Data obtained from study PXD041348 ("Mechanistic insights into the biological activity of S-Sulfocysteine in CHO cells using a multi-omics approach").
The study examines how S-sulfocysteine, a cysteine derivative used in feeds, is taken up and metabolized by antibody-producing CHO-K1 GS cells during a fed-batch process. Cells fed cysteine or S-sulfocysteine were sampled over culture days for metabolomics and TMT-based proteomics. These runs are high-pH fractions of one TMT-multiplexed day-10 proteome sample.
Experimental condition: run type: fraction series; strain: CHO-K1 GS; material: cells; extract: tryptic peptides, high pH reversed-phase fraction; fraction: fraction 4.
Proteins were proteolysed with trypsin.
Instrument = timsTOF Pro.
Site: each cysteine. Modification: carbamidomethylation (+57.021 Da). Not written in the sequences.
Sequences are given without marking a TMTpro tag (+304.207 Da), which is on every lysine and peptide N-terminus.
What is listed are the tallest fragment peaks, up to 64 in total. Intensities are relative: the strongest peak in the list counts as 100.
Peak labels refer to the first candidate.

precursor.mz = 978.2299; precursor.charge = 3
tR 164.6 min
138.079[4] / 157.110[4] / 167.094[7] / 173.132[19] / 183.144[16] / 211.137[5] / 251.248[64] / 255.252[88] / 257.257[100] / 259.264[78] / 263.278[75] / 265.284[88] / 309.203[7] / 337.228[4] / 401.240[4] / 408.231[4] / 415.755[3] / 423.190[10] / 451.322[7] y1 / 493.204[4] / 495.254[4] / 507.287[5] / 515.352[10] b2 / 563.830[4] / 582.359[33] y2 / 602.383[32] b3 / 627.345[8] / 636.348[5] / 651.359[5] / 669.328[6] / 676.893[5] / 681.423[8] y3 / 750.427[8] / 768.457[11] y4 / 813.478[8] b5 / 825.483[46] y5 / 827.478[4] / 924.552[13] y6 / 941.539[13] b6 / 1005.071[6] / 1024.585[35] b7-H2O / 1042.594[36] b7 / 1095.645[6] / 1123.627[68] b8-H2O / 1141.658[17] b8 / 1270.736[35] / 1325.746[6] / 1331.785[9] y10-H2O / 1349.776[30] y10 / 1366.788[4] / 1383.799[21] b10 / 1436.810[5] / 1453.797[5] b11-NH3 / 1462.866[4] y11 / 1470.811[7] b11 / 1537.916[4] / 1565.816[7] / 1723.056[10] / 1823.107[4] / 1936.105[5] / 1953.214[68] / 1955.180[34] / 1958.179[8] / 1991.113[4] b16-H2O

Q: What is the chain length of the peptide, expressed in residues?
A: 22 residues in total.

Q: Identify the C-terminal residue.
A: K, that is, lysine.

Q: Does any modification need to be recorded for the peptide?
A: No, there is none to report.

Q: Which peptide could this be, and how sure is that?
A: PLSPNQTVELSLPLNTVGSVMK [confident, 99%]